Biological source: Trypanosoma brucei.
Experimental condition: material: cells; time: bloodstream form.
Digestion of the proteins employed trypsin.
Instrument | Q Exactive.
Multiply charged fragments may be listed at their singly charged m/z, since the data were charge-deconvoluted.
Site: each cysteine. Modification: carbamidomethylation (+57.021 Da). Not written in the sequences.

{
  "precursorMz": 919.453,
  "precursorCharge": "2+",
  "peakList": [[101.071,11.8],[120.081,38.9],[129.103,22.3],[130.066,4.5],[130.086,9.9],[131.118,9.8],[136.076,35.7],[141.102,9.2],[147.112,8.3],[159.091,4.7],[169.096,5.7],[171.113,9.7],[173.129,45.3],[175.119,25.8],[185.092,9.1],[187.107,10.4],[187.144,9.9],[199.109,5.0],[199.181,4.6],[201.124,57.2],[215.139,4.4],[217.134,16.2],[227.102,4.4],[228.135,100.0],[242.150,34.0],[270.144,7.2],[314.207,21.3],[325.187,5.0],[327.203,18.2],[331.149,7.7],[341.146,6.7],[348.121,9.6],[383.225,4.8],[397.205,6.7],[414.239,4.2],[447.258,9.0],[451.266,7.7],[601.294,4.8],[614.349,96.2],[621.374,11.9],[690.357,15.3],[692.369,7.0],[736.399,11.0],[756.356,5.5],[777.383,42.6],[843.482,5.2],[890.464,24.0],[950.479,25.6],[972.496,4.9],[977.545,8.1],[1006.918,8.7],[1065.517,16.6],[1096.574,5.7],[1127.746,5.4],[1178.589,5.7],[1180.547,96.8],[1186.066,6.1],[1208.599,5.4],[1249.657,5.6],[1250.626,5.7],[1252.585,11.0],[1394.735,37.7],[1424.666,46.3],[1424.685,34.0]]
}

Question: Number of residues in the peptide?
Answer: It contains 16 residues.

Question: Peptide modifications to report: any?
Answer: Yes. To report: deamidation on N7.

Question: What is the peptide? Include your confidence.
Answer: LNVSPFN(deam)DVDDAVLYR
Confidence in the match: very strong

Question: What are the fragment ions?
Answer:
120.08 → F immonium
136.08 → Y immonium
175.12 → y1
228.14 → b2
327.20 → b3
397.21 → b4-NH3
414.24 → b4
447.26 → AVLY internal
451.27 → y3
621.37 → y5
736.40 → y6
756.36 → y13(2+)
1065.52 → y9
1180.55 → y10
1424.67 → y12

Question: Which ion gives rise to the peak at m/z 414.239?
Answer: The peak at m/z 414.239 comes from b4, that is, the first 4 residues (LNVS), charge 1+.

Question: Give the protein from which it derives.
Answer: Nascent polypeptide-associated complex subunit beta (Tb11.01.1465, Q383V9), residues 48 to 63.